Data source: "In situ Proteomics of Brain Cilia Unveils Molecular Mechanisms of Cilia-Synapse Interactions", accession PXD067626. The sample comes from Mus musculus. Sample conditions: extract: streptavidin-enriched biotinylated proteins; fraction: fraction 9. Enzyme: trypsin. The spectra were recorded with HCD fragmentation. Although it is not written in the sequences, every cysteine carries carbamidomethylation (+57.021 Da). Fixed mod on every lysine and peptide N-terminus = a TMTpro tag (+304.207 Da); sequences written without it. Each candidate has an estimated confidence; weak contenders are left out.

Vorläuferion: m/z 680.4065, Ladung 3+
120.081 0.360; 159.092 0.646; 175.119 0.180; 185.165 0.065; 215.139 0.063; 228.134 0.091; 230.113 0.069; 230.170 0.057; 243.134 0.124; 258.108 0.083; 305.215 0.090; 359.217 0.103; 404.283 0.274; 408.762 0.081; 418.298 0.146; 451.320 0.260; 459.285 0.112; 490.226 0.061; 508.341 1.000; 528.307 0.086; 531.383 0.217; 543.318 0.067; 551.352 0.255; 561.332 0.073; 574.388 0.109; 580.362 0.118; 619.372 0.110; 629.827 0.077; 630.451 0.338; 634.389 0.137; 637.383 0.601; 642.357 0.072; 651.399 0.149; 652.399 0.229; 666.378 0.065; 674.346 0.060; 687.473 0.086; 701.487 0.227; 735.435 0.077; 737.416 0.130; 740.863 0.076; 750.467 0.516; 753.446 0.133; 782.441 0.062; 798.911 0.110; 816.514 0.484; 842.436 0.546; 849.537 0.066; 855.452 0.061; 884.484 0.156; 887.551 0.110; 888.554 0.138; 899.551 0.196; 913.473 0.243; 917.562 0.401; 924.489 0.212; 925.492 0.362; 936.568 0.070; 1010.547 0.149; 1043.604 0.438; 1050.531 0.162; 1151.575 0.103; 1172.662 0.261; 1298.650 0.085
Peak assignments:
451.320  y1
508.341  y2
637.383  y3
750.467  y4
849.537  y5
936.568  y6
418.298  b1
531.383  b2
630.451  b3
701.487  b4
816.514  b5
917.562  b6
619.372  y3-H2O
899.551  b6-H2O
1172.662  b8-H2O
215.139  int LE-CO
243.134  int LE
159.092  imm(W)
305.215  cleaved tag
Proposed sequence: ILVADTWSVLEGK (prob. 0.99)
PTMs: only the fixed ones
Mass error: +0.8 ppm
Intensity explained: 47%
Bond coverage: 12 of 12
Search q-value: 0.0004
Observed mass: 2038.198 Da
Termini: one end was not made by the enzyme
Residues the ladder does not order: none